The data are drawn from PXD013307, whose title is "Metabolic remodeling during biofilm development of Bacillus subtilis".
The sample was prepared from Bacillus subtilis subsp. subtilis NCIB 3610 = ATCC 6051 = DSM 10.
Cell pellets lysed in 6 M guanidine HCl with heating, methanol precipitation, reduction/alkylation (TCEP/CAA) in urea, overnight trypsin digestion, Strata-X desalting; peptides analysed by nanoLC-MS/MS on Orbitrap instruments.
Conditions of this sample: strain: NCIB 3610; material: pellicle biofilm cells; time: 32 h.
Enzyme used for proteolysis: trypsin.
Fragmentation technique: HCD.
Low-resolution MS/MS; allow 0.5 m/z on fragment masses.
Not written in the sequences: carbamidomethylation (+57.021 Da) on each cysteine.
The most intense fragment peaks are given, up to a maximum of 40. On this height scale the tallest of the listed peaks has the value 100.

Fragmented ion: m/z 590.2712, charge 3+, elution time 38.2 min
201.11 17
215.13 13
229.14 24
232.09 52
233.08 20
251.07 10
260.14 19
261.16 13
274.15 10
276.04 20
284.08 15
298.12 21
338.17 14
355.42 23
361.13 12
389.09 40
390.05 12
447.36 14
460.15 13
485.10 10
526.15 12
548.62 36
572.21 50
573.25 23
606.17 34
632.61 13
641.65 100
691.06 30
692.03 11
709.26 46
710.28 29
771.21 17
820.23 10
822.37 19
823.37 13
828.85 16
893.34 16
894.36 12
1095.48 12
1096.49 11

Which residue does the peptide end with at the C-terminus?
Arginine (R).

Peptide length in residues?
15 residues long.

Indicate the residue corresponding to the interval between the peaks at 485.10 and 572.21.
The interval measures 87.11 and matches serine (S), residue mass 87.03.

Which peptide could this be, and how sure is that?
{"LDCVADSDALHSFYR": "99%"}

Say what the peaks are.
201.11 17 a2
215.13 13 unassigned
229.14 24 b2
232.09 52 unassigned
233.08 20 unassigned
251.07 10 unassigned
260.14 19 unassigned
261.16 13 unassigned
274.15 10 unassigned
276.04 20 unassigned
284.08 15 unassigned
298.12 21 unassigned
338.17 14 y2
355.42 23 y5²⁺
361.13 12 a3
389.09 40 b3
390.05 12 b3+i
447.36 14 y7²⁺
460.15 13 a4
485.10 10 y3
526.15 12 unassigned
548.62 36 y9²⁺
572.21 50 y4
573.25 23 y4+i
606.17 34 y10²⁺
632.61 13 unassigned
641.65 100 y11²⁺
691.06 30 y12²⁺
692.03 11 unassigned
709.26 46 y5
710.28 29 unassigned
771.21 17 y13²⁺
820.23 10 unassigned
822.37 19 y6
823.37 13 y6+i
828.85 16 y14²⁺
893.34 16 y7
894.36 12 unassigned
1095.48 12 y9
1096.49 11 y9+i

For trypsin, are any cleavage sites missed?
There are none.

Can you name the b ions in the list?
b2 and b3.